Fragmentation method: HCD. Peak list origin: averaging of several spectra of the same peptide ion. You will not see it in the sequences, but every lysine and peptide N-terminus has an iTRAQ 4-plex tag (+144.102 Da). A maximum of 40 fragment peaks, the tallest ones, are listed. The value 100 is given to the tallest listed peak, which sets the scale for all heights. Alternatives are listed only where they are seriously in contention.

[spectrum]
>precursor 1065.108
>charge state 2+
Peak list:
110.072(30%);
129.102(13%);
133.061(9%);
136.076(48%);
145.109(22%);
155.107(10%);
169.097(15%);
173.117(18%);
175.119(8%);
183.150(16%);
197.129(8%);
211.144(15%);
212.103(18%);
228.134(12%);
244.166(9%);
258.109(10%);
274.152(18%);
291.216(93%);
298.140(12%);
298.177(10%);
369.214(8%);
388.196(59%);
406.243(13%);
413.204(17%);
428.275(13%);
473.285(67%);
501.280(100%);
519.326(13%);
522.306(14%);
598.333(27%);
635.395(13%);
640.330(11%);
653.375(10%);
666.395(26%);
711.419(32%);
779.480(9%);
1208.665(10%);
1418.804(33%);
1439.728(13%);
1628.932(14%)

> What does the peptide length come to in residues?
The peptide is 16 residues long.

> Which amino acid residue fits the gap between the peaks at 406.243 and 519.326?
The spacing comes out at 113.083. That corresponds to leucine or isoleucine (L/I), residue mass 113.084.

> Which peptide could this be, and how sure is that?
ENLPIPLSDVQIFLDK (very high)

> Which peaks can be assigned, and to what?
  145.11 cleaved tag
  183.15 internal-LP-CO
  211.14 internal-LP
  228.13 internal-NL
  274.15 b1
  291.22 y1
  298.18 internal-PLS
  388.20 b2
  406.24 y2
  413.20 internal-PLSD
  473.29 a3
  501.28 b3
  519.33 y3
  598.33 b4
  640.33 internal-PLSDVQ
  666.40 y4
  711.42 b5
  779.48 y5
  1208.67 y9
  1418.80 y11
  1628.93 y13

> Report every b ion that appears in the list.
b1, b2, b3, b4 and b5.